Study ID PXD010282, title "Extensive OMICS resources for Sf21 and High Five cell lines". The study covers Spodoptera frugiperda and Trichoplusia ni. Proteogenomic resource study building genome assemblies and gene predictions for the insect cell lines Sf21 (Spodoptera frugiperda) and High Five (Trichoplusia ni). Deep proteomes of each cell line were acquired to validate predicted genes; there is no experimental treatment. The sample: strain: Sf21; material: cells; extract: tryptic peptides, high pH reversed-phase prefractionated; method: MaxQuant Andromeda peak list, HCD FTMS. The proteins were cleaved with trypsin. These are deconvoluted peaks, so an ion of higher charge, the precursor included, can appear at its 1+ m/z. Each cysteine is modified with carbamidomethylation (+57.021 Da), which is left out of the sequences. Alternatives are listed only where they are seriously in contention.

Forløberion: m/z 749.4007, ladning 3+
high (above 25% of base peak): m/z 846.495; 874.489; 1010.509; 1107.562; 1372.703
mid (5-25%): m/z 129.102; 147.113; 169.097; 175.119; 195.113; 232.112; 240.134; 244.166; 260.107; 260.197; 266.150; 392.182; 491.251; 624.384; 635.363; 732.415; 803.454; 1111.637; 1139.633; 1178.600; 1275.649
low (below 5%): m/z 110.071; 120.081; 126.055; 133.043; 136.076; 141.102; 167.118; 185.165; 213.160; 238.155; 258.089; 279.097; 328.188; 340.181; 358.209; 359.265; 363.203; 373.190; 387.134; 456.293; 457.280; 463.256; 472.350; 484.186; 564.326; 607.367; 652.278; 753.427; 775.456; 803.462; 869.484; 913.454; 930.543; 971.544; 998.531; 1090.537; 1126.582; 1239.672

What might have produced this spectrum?
RAPAPAAPAAPPAPPCEPAPLAR (high, 99%)

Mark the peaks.
imm(C(cam)) (133.04), AP-CO internal (141.10), PP-CO internal (167.12), AP internal (169.10), y(1) (175.12), PP internal (195.11), APA internal (240.13), PC internal (258.09), PAP internal (266.15), PPAP internal (363.20), PCE internal (387.13), y(4) (456.29), PPCE internal (484.19), b(6) (564.33), a(7) (607.37), y(6) (624.38), b(7) (635.36), PAPPCE internal (652.28), b(8) (732.42), y(7) (753.43), a(9) (775.46), b(9) (803.45), a(10) (846.50), b(10) (874.49), y(8) (913.45), b(11) (971.54), y(9) (1010.51), y(10)-NH3 (1090.54), y(10) (1107.56), a(13) (1111.64), b(13) (1139.63), y(11) (1178.60), y(12) (1275.65), y(13) (1372.70)

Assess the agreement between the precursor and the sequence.
Compared with the calculated m/z (749.4003), the error amounts to +0.6 ppm.